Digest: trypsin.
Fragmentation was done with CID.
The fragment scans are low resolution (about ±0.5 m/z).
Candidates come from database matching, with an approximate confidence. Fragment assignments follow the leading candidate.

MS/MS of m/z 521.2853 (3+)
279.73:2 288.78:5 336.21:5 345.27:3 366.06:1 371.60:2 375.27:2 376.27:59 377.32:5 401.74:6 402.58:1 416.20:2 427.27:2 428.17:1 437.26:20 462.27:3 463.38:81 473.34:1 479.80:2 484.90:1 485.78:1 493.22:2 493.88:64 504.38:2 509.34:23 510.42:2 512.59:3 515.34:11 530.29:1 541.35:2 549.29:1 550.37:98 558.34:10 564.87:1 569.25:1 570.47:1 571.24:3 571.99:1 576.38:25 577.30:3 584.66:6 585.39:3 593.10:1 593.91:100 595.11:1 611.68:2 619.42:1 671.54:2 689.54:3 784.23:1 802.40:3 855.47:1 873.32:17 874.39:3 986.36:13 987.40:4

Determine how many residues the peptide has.
12 residues long.

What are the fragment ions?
{"376.27": "y1 +K[TMT6plex]", "463.38": "y2 +S", "576.38": "y3 +L", "288.78": "y3²⁺", "689.54": "y4 +L", "345.27": "y4²⁺", "802.40": "b7", "401.74": "b7²⁺", "873.32": "b8 +A", "437.26": "b8²⁺", "986.36": "b9 +L", "493.88": "b9²⁺", "550.37": "b10²⁺ +L", "593.91": "b11²⁺ +S", "558.34": "y3-H2O", "515.34": "precursor-H2O³⁺", "377.32": "y1 iso1", "577.30": "y3 iso1", "874.39": "b8 iso1", "987.40": "b9 iso1"}

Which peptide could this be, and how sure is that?
HTAEEYAALLSK[TMT6plex] [0.99]